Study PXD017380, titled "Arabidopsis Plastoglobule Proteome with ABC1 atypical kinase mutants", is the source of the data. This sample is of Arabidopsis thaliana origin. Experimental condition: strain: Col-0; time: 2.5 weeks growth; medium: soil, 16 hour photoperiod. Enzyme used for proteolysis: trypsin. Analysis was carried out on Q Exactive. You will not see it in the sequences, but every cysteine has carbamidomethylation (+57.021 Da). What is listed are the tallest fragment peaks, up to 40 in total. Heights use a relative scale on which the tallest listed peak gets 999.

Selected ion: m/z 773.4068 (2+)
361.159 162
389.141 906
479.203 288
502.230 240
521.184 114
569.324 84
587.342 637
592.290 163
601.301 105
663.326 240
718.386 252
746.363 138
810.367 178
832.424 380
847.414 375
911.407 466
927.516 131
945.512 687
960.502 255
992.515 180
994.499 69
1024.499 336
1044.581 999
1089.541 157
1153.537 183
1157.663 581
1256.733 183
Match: unknown